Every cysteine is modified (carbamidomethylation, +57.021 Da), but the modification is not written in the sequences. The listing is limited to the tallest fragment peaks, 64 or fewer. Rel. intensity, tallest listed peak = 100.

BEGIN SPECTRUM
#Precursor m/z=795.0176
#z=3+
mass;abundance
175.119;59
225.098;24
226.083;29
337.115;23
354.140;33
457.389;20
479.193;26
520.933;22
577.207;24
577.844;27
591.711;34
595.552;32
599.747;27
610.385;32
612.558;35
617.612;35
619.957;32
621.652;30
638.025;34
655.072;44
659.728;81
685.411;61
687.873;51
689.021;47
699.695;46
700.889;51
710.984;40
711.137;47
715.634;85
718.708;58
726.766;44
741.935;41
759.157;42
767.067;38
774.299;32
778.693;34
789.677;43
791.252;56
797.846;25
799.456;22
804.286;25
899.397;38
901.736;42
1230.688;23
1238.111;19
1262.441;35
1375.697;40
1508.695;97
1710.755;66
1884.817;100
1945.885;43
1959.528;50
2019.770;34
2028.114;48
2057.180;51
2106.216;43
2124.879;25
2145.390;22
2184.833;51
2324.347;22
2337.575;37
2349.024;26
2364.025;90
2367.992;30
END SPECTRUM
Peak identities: [(1884.817, "y18"), (1508.695, "y14"), (1710.755, "y16"), (685.411, "y5"), (175.119, "y1"), (899.397, "y17^2+"), (354.140, "b3-NH3"), (226.083, "b2-NH3"), (225.098, "b2-H2O")]
Match: QNQQSSSDSGSSSSSEDERPKR - very likely
Modified residues: none | Calculated mass: 2382.0280 Da | Error: +1.3 ppm | Matched intensity: 19% | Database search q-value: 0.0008 | Protein: Serine/arginine repetitive matrix protein 1 (SRRM1, Q8IYB3)

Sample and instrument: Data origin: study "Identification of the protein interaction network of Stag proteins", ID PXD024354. Sampled organism(s): Homo sapiens. Recorded for this sample: strain: HCT116 RAD21-mAID-mClover OsTIR1; material: chromatin-bound protein immunoprecipitate. Enzymatic digestion was performed using trypsin. The data come from Q Exactive. Multiply charged fragments may be listed at their singly charged m/z, since the data were charge-deconvoluted.